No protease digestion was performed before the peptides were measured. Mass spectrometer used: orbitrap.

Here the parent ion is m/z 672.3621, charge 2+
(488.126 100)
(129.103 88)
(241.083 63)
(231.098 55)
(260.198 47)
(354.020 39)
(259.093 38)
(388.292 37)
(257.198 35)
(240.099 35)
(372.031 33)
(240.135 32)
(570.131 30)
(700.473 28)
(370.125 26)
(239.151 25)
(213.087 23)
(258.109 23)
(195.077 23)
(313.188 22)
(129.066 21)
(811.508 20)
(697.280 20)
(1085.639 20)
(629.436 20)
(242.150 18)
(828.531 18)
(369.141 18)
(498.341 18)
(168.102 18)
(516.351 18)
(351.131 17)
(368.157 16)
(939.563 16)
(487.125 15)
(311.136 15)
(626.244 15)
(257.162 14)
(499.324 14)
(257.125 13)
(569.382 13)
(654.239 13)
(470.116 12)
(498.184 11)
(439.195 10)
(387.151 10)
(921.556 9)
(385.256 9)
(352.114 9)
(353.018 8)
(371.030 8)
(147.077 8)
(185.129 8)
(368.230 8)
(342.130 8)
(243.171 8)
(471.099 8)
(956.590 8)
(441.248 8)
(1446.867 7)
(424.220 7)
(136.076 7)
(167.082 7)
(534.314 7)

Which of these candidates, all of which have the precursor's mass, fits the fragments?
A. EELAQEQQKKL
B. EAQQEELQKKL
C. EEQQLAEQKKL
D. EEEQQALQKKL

D: EEEQQALQKKL. Matches (b and y ions) = 5 for A, 4 for B, 6 for C and 9 for D.

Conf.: confident
Peak annotations: 260.20 y2 +KL; 388.29 y3 +K; 516.35 y4 +Q; 629.44 y5 +L; 700.47 y6 +A; 828.53 y7 +Q; 956.59 y8 +Q; 1085.64 y9 +E; 259.09 b2 +EE; 243.17 y2-NH3; 498.34 y4-H2O; 499.32 y4-NH3; 811.51 y7-NH3; 939.56 y8-NH3; 534.31 y9-H2O++; 241.08 b2-H2O; 370.13 b3-H2O; 498.18 b4-H2O; 626.24 b5-H2O; 697.28 b6-H2O; 231.10 a2; 313.19 internal QAL; 369.14 internal EEQ-H2O; 385.26 internal QKK; 387.15 internal EEQ; 441.25 internal QQAL